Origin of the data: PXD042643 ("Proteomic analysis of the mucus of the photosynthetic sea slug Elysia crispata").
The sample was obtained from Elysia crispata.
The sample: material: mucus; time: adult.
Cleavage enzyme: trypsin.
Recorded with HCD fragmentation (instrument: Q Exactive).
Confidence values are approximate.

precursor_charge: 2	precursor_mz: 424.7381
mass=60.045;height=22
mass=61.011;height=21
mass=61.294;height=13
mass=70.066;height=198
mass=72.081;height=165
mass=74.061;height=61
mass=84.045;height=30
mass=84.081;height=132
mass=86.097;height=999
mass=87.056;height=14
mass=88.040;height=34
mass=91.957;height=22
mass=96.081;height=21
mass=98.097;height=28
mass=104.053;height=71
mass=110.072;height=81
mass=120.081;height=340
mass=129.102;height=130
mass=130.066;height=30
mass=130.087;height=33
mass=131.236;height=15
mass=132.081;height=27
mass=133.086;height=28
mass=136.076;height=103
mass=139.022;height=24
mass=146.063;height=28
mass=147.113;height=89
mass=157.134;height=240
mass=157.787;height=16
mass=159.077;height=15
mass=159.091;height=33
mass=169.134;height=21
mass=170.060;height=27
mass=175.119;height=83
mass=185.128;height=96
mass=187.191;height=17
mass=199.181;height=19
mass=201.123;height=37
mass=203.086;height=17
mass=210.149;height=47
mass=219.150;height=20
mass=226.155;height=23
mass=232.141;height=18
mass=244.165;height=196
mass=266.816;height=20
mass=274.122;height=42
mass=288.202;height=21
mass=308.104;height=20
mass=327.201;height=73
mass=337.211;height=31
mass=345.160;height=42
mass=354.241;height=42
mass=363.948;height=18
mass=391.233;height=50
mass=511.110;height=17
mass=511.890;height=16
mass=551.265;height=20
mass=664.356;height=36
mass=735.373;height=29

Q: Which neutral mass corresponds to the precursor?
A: That works out to 847.462 Da: (m/z − 1.00728) × 2.

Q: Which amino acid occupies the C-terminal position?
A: K, lysine.

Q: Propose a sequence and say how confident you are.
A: LAIC(cam)FPK [99%]

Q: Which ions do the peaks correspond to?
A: y1 at 147.113, y2 at 244.165, y3 at 391.233, y4 at 551.265, y5 at 664.356, y6 at 735.373, b2 at 185.128, y1-18 at 129.102, y1-17 at 130.087, y2-18 at 226.155, a2 at 157.134, internal IC(cam) at 274.122, internal C(cam)F at 308.104, internal AIC(cam) at 345.160, Imm-P at 70.066, Imm-K-17 at 84.081, Imm-L/I at 86.097, Imm-F at 120.081

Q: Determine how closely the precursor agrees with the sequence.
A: The mass error is -1.1 ppm, as the calculated m/z is 424.7386.

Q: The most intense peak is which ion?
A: Identity of m/z 86.097: Imm-L/I - the immonium ion of leucine or isoleucine.

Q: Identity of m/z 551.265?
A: That peak, m/z 551.265, is y4: the last 4 residues (CFPK), charge 1+.